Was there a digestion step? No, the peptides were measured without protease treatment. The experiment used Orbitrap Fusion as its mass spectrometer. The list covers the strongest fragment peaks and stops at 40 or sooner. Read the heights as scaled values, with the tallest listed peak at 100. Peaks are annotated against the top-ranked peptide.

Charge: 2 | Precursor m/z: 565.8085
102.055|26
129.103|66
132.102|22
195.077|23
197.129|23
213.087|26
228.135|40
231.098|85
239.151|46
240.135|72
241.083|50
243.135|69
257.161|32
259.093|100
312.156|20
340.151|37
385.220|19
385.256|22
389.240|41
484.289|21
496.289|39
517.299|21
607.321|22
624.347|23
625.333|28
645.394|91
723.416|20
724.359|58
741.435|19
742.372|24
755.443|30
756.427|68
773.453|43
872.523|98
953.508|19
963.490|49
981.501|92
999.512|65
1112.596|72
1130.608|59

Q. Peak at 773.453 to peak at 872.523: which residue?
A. The gap equals 99.070 and corresponds to valine (V), which has a residue mass of 99.068.

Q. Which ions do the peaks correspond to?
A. b2 = 259.09 | y7 = 872.52 | b8-H2O = 981.50 | y5 = 645.39 | a2 = 231.10 | y2-H2O = 243.14 | y6-NH3 = 756.43 | b8 = 999.51 | prec = 1130.61 | b6-H2O = 724.36 | b2-H2O = 241.08 | y6 = 773.45 | y3 = 389.24 | internal VQ = 228.14 | b3-H2O = 340.15 | internal QK = 257.16 | y6-H2O = 755.44 | a1 = 102.06 | b6 = 742.37 | y1 = 132.10 | internal KQK = 385.26 | y4 = 517.30 | internal VQKQ = 484.29 | internal QKQ = 385.22

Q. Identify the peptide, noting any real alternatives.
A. EEVQKQKEL
Probability correct: 99%

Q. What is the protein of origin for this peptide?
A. Transforming acidic coiled-coil-containing protein 3 (TACC3, Q9Y6A5), residues 688 to 696.

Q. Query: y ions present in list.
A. y1, y3, y4, y5, y6 and y7.